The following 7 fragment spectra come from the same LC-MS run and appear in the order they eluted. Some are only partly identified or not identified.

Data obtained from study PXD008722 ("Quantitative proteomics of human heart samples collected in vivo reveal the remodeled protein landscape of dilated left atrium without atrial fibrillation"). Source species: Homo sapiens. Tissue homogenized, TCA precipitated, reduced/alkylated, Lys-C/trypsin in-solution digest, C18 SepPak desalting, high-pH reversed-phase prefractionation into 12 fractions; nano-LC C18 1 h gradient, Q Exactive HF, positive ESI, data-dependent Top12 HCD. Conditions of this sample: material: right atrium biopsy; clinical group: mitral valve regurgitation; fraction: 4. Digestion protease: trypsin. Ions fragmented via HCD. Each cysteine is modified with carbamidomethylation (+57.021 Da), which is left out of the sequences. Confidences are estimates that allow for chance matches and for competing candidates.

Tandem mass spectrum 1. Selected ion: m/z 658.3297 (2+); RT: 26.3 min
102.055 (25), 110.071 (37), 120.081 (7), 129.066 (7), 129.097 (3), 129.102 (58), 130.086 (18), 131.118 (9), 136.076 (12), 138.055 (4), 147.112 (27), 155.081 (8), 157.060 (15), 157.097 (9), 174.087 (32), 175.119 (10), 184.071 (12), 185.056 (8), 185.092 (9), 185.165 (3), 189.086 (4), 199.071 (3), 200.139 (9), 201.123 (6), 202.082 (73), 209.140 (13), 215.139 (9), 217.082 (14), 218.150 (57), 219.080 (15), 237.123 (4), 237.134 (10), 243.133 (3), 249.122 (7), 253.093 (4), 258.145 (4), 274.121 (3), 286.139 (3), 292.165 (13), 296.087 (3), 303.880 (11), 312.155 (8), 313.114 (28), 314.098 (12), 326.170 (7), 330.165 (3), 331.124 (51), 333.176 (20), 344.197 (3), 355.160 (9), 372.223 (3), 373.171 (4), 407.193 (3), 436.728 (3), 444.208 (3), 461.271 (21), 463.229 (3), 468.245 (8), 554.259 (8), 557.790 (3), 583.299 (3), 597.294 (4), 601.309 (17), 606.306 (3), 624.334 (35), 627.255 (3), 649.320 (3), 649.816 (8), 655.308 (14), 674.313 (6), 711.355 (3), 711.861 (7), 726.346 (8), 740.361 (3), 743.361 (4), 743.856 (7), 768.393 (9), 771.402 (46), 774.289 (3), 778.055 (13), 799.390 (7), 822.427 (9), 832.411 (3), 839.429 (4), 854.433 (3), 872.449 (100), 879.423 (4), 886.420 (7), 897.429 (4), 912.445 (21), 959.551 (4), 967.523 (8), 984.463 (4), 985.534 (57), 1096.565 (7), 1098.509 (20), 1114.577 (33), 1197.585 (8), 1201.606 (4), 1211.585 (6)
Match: NSELTFYKDAK (0.99)
Protein's organism: Homo sapiens
Fragment ions: E immonium at 102.055; F immonium at 120.081; y1-H2O at 129.102; y1-NH3 at 130.086; Y immonium at 136.076; y1 at 147.112; a2 at 174.087; b2-H2O at 184.071; b2-NH3 at 185.056; SE-CO internal at 189.086; SE-H2O internal at 199.071; y2-H2O at 200.139; y2-NH3 at 201.123; b2 at 202.082; LT internal at 215.139; SE internal at 217.082; y2 at 218.150; EL internal at 243.133; TF internal at 249.122; YK internal at 292.165; SEL-H2O internal at 312.155; b3-H2O at 313.114; b3-NH3 at 314.098; SEL internal at 330.165; b3 at 331.124; y3 at 333.176; YKD internal at 407.193; y7(2+) at 436.728; b4 at 444.208; y4 at 461.271; FYKD internal at 554.259; y9(2+) at 557.790; y10(2+) at 601.309; y5 at 624.334; p-H2O(2+) at 649.320; p-NH3(2+) at 649.816; b6-H2O at 674.313; y6 at 771.402; y7-H2O at 854.433; y7 at 872.449; y8-H2O at 967.523; y8 at 985.534; y9-H2O at 1096.565; b9 at 1098.509; y9 at 1114.577; y10 at 1201.606

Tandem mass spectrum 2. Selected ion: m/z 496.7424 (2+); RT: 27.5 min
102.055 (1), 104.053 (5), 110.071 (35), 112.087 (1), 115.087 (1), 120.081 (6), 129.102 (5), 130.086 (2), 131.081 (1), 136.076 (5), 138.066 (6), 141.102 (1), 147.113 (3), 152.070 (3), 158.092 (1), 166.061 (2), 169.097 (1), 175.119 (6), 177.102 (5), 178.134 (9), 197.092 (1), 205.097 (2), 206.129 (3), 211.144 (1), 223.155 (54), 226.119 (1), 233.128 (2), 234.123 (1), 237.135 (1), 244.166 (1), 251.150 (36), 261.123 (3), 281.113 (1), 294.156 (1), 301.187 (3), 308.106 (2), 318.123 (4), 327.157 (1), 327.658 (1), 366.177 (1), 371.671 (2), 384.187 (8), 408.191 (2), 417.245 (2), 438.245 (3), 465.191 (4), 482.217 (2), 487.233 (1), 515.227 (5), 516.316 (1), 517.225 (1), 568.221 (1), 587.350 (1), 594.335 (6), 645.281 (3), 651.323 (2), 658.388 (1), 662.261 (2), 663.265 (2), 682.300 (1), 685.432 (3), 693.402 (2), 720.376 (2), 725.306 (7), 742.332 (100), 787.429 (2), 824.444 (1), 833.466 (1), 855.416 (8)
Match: HLPYFCR (0.99)
Protein's organism: Homo sapiens
Fragment ions: H immonium at 110.071; R-NH3 immonium at 112.087; F immonium at 120.081; Y immonium at 136.076; y1-NH3 at 158.092; y1 at 175.119; LP internal at 211.144; a2 at 223.155; PY-CO internal at 233.128; b2 at 251.150; PY internal at 261.123; FC internal at 308.106; y2-NH3 at 318.123; y5(2+) at 371.671; PYF internal at 408.191; y3-NH3 at 465.191; y3 at 482.217; PYFC internal at 568.221; y4 at 645.281; y5-NH3 at 725.306; y5 at 742.332; y6 at 855.416

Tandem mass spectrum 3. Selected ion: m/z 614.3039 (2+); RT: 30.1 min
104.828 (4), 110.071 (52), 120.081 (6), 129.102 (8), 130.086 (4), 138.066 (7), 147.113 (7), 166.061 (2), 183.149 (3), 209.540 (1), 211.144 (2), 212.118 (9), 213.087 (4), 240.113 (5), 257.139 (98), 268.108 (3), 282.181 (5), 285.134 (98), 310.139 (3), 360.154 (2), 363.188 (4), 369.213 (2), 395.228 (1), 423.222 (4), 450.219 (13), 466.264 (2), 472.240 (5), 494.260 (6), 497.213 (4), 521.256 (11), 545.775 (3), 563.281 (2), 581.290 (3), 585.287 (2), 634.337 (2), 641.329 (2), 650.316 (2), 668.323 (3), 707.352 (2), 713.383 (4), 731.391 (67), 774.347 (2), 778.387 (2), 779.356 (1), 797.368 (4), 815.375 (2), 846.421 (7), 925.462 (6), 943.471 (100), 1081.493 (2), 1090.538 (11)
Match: HFPDPLASSEK (0.99)
Protein's organism: Homo sapiens
Fragment ions: H immonium at 110.071; F immonium at 120.081; y1-H2O at 129.102; y1-NH3 at 130.086; y1 at 147.113; PL-CO internal at 183.149; PL internal at 211.144; PD internal at 213.087; a2 at 257.139; PLA internal at 282.181; b2 at 285.134; PDP internal at 310.139; FPD internal at 360.154; y3 at 363.188; PLAS internal at 369.213; PDPL internal at 423.222; y4 at 450.219; y9(2+) at 472.240; PDPLA internal at 494.260; b4 at 497.213; y5 at 521.256; y10(2+) at 545.775; PDPLAS internal at 581.290; PLASSE internal at 585.287; y6 at 634.337; b6 at 707.352; y7-H2O at 713.383; y7 at 731.391; b7 at 778.387; y8 at 846.421; y9-H2O at 925.462; y9 at 943.471; b10 at 1081.493; y10 at 1090.538

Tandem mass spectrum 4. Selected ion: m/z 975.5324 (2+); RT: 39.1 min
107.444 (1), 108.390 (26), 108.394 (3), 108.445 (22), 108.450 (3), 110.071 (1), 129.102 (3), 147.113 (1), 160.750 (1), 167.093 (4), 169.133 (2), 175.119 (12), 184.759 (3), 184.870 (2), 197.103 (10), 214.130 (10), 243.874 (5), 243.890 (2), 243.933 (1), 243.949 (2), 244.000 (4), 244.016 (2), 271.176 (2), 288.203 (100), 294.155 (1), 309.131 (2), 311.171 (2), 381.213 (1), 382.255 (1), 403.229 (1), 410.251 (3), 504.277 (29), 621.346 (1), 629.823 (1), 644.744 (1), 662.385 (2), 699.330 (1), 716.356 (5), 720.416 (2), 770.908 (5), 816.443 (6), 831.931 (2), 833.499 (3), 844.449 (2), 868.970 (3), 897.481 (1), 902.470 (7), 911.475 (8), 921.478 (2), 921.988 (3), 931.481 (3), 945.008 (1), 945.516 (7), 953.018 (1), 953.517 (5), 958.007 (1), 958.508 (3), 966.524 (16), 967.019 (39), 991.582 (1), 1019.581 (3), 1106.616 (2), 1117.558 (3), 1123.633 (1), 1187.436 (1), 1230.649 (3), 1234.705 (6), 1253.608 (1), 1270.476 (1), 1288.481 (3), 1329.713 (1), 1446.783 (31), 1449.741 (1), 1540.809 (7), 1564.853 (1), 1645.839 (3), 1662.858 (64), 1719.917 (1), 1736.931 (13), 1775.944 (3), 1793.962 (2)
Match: GRPVPNVLWSKPDTDLR (0.99)
Protein's organism: Homo sapiens
Fragment ions: y1 at 175.119; b2-NH3 at 197.103; b2 at 214.130; y2-NH3 at 271.176; y2 at 288.203; b3-NH3 at 294.155; VPN internal at 311.171; a4 at 382.255; y3 at 403.229; b4 at 410.251; y4 at 504.277; b6 at 621.346; y6-NH3 at 699.330; y6 at 716.356; b7 at 720.416; y13(2+) at 770.908; b15(2+) at 831.931; b8 at 833.499; y7 at 844.449; y15(2+) at 868.970; y8 at 931.481; p-H2O(2+) at 966.524; p-NH3(2+) at 967.019; a9 at 991.582; b9 at 1019.581; b10 at 1106.616; y9 at 1117.558; y10 at 1230.649; b11 at 1234.705; y11 at 1329.713; b13 at 1446.783; y13 at 1540.809; b15-NH3 at 1645.839; b15 at 1662.858; y15-NH3 at 1719.917; y15 at 1736.931; b16 at 1775.944

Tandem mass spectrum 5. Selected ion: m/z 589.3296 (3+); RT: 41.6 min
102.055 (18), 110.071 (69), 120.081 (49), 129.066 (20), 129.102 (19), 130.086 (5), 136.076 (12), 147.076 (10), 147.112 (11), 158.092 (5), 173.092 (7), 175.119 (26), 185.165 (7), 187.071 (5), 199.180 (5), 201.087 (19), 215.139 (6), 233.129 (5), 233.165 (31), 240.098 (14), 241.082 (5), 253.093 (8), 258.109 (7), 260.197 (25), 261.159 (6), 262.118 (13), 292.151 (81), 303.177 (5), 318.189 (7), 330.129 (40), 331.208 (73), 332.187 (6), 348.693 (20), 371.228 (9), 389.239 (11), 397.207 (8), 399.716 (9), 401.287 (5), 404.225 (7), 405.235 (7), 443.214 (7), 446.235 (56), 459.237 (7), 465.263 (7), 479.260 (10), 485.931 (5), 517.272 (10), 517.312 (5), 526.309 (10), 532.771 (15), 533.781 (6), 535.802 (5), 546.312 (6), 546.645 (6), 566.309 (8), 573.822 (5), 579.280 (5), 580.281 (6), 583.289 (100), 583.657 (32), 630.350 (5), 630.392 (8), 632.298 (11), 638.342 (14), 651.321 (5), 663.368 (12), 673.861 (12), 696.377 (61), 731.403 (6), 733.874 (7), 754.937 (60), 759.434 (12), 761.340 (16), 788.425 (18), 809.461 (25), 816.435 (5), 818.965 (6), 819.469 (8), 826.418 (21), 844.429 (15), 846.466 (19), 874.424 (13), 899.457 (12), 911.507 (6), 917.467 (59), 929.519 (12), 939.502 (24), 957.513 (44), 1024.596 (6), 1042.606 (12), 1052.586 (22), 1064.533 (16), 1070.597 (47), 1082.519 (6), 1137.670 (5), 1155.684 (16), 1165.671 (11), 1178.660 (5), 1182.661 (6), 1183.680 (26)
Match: EQGLRPYLLIHDGVR (0.99)
Protein's organism: Homo sapiens
Fragment ions: a1 at 102.055; H immonium at 110.071; Y immonium at 136.076; y1-NH3 at 158.092; y1 at 175.119; b2-H2O at 240.098; b2-NH3 at 241.082; HD internal at 253.093; b2 at 258.109; y5(2+) at 292.151; y3 at 331.208; y6(2+) at 348.693; y7(2+) at 405.235; y4 at 446.235; b8(2+) at 479.260; b9(2+) at 535.802; y14(3+) at 546.312; y14(3+) isotope at 546.645; b5-H2O at 566.309; y5 at 583.289; p-NH3(3+) at 583.657; y6 at 696.377; y13(2+) at 754.937; y7 at 809.461; a7 at 816.435; y14(2+) at 818.965; y14(2+) isotope at 819.469; b7-H2O at 826.418; b7 at 844.429; a8 at 929.519; b8-H2O at 939.502; b8 at 957.513; a9 at 1042.606; b9-H2O at 1052.586; b9 at 1070.597; a10 at 1155.684; b10-H2O at 1165.671; y10 at 1182.661; b10 at 1183.680

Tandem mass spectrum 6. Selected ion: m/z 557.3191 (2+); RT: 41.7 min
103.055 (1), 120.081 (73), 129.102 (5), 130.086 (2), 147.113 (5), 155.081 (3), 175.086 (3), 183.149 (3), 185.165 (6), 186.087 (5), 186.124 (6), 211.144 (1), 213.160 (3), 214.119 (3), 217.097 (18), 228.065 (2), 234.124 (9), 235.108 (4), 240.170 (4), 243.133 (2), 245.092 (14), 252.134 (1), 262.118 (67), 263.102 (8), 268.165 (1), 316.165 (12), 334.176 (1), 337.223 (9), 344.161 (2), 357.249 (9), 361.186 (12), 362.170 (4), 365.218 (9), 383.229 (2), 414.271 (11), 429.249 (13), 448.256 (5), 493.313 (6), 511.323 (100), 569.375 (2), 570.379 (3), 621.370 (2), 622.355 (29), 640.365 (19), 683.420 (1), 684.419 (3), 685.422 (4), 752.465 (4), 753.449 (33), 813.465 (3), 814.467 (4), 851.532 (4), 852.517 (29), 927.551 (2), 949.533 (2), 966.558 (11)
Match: FNVLGIEPPK (0.65) or other (0.35)
Fragment ions: F immonium at 120.081; y1-H2O at 129.102; y1-NH3 at 130.086; y1 at 147.113; VL-CO internal at 185.165; NV-CO internal at 186.124; VL internal at 213.160; NV internal at 214.119; a2 at 234.124; IE internal at 243.133; b2-NH3 at 245.092; b2 at 262.118; b3-NH3 at 344.161; b3 at 361.186; y6-H2O at 622.355; y6 at 640.365; y7 at 753.449; y8 at 852.517; y9 at 966.558

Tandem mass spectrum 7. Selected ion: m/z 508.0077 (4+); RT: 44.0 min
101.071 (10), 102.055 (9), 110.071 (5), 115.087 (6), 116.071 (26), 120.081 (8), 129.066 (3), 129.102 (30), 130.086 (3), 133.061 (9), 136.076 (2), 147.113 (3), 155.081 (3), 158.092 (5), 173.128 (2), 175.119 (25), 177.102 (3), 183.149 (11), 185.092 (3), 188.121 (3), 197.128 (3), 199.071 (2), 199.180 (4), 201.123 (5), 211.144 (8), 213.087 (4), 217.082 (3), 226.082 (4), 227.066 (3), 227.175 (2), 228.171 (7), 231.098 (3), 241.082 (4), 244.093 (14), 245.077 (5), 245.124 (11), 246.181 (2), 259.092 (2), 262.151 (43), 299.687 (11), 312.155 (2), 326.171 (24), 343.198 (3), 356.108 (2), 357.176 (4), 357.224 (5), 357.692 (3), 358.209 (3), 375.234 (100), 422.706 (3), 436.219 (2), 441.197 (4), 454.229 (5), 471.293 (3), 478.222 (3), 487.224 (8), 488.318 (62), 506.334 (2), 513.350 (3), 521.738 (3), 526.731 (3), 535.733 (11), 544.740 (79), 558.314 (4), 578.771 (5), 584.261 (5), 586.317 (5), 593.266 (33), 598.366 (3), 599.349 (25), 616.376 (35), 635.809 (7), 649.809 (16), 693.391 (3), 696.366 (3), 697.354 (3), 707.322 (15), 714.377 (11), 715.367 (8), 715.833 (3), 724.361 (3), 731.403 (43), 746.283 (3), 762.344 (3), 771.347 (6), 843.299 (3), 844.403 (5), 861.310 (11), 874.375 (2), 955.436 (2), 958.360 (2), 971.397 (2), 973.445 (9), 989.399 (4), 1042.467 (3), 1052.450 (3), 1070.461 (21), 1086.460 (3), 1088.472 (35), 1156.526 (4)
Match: VKKDDEEEDPLDQLISR (0.95)
Protein's organism: Homo sapiens
Fragment ions: Q immonium at 101.071; E immonium at 102.055; y1-NH3 at 158.092; IS-CO internal at 173.128; y1 at 175.119; DP-CO internal at 185.092; y3(2+) at 188.121; LI-CO internal at 199.180; IS internal at 201.123; b2-NH3 at 211.144; DP internal at 213.087; DE-CO internal at 217.082; DE-H2O internal at 227.066; LI internal at 227.175; b2 at 228.171; EE-CO internal at 231.098; EE-H2O internal at 241.082; DQ internal at 244.093; DE internal at 245.077; y2-NH3 at 245.124; EE internal at 259.092; y2 at 262.151; y5-H2O(2+) at 299.687; DPL internal at 326.171; LDQ internal at 357.176; y3-H2O at 357.224; y6-NH3(2+) at 357.692; y3-NH3 at 358.209; y3 at 375.234; b7(2+) at 422.706; DPLD internal at 441.197; PLDQ internal at 454.229; b4 at 471.293; b8-H2O(2+) at 478.222; b8(2+) at 487.224; y4 at 488.318; b9-H2O(2+) at 535.733; b9(2+) at 544.740; b10-H2O(2+) at 584.261; b5 at 586.317; b10(2+) at 593.266; y5-H2O at 598.366; y5-NH3 at 599.349; y5 at 616.376; b11(2+) at 649.809; b6-H2O at 697.354; b12(2+) at 707.322; y6-NH3 at 714.377; b6 at 715.367; y6 at 731.403; b13-H2O(2+) at 762.344; b13(2+) at 771.347; b7 at 844.403; b8-H2O at 955.436; b8 at 973.445; b9-H2O at 1070.461; b9 at 1088.472